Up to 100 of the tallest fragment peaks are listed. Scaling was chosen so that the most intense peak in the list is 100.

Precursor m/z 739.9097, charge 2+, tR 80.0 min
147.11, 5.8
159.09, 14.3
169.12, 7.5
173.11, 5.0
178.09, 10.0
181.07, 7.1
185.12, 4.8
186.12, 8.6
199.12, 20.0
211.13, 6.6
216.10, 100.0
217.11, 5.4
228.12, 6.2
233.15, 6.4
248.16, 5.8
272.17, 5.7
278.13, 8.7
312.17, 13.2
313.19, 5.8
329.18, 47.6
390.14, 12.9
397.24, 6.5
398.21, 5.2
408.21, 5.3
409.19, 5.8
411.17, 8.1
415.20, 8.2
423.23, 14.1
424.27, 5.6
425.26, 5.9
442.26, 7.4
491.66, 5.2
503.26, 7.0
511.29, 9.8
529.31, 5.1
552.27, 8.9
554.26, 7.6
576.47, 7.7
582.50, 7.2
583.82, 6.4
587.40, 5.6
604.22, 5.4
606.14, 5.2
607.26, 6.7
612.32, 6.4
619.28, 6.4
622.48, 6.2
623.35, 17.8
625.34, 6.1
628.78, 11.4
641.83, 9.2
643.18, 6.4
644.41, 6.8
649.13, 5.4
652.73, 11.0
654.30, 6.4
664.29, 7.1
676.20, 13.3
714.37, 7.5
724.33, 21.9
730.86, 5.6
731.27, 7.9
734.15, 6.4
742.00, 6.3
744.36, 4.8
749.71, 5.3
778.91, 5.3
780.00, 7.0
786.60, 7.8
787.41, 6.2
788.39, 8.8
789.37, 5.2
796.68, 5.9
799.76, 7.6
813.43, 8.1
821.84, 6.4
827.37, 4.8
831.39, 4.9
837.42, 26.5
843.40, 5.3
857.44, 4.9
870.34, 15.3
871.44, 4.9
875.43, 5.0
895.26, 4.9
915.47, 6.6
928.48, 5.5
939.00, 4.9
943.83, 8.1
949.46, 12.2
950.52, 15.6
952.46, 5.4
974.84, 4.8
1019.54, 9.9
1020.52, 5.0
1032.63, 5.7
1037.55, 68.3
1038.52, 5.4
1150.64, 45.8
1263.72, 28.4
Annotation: 147.11 = y1; 216.10 = b2; 329.18 = b3; 423.23 = y3; 511.29 = b5-H2O; 552.27 = y4; 623.35 = y11-H2O++; 950.52 = y8; 1019.54 = y9-H2O; 1020.52 = y9-NH3; 1037.55 = y9; 1150.64 = y10; 1263.72 = y11
Putative IDs: {"SQIISLLTAEFEK": 0.99}
PTMs: none | Precursor mass error: +1.4 ppm | Intensity explained: 37% | Bond coverage: 7 of 12 | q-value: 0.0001 | From protein: Proteasome/cyclosome repeat-containing protein (TGME49_263060, S8F830) | Location: 254-266 | Protein's organism: Toxoplasma gondii | Stretches of unproven order: S1-Q2, L6-A9, F11-E12

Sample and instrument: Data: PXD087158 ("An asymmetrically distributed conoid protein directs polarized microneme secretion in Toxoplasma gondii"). The sample was sourced from Toxoplasma gondii ME49. Proximity-labelling proteomics in Toxoplasma gondii to map protein neighbourhoods of the inner conoid. CF5-TurboID samples were compared with cytosolic TurboID controls, and N- and C-terminal ICAT TurboID fusions were compared with matching controls, with two to three biological replicates each. Biotinylated proteins enriched on streptavidin magnetic beads, separated by SDS-PAGE, in-gel reduced, alkylated and trypsin-digested; peptides analysed by LC-MS/MS on Orbitrap Astral and Orbitrap Eclipse. Experimental condition: extract: streptavidin enrichment of biotinylated proteins, in-gel tryptic digest. Digestion of the proteins employed trypsin.